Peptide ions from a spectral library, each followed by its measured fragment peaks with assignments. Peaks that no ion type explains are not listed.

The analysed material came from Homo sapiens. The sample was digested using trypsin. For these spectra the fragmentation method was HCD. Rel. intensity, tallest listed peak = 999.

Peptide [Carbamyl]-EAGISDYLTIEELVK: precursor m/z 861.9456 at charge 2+
129.102 (79) y1-H2O
130.086 (92) y1-NH3
136.076 (118) Y immonium
143.118 (115) int. GI-CO
145.061 (89) a1
147.113 (166) y1
171.113 (54) int. GI
173.056 (390) b1
201.123 (64) int. IS
215.139 (76) int. LT
226.082 (44) b2-H2O
243.134 (43) int. IE
244.093 (559) b2
246.181 (61) y2
283.104 (60) b3-H2O
301.114 (999) b3
344.181 (57) int. TIE
359.264 (97) y3
366.129 (101) int. SDY
372.175 (104) int. IEE
414.198 (127) b4
473.223 (116) int. TIEE
479.214 (51) int. ISDY
488.307 (137) y4
617.350 (165) y5
730.432 (83) y6
831.481 (238) y7
944.563 (156) y8
1107.634 (113) y9
1222.658 (104) y10
1309.689 (362) y11
Confidence: 0.99

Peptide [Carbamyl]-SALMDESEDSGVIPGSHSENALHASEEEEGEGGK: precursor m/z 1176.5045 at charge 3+
129.102 (48) y1-H2O
184.072 (581) b2-H2O
202.082 (253) b2
204.134 (61) y2
245.077 (75) int. DE
245.132 (55) int. LM
247.075 (57) int. MD
261.156 (182) y3
287.172 (266) a3
315.166 (954) b3
332.109 (85) int. DES
359.156 (58) int. DSGV
360.159 (177) int. LMD
376.117 (72) int. MDE
379.173 (67) int. PGSH
390.198 (79) y4
431.196 (59) int. ALMD
446.207 (187) b4
447.220 (256) y5
561.232 (101) b5
576.265 (95) y6
629.764 (70) y12²⁺
690.274 (94) b6
705.307 (169) y7
834.351 (109) y8
886.883 (52) y17²⁺
946.402 (81) y18-H2O²⁺
955.416 (62) y18²⁺
955.919 (87) y18²⁺+i
963.394 (66) y9
998.930 (68) y19²⁺
1027.443 (59) y20²⁺
1050.420 (240) y10
1066.964 (171) y21-H2O²⁺
1067.461 (260) y21-NH3²⁺
1075.964 (999) y21²⁺
1121.458 (228) y11
1132.506 (230) y22²⁺
1254.069 (86) y25²⁺
1258.517 (303) y12
1371.596 (103) y13
1475.635 (52) y29-NH3²⁺
1556.681 (59) y15
1772.761 (90) y17
Confidence: 0.99